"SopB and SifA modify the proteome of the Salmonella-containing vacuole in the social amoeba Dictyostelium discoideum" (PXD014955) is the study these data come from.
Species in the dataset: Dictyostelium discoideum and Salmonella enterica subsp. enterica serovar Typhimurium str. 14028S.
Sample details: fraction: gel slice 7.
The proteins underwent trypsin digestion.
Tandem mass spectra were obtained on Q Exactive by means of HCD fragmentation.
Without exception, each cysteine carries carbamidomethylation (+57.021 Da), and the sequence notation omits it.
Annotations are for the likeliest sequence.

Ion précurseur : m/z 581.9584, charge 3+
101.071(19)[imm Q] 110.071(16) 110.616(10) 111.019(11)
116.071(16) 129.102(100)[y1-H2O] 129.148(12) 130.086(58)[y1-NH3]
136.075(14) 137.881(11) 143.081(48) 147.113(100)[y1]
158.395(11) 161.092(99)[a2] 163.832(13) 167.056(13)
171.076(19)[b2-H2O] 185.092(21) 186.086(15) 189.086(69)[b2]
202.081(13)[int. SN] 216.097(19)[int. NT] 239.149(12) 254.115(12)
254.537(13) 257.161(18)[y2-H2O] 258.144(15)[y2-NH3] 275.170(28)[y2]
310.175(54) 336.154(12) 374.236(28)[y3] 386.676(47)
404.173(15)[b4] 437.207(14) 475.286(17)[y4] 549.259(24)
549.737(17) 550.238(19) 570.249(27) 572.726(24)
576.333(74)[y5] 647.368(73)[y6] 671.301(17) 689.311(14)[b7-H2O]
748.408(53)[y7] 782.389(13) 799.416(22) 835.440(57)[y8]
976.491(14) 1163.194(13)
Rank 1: TSNTTTTTTSTATTVQK [99%]
Mods: none | Elemental formula: C69H122N20O32 | Precursor error: -0.0 ppm | Intensity explained: 61% | Cleavages seen: 10 of 16 | Organism: Dictyostelium discoideum | Residues the ladder does not order: T1-S2, N3-T4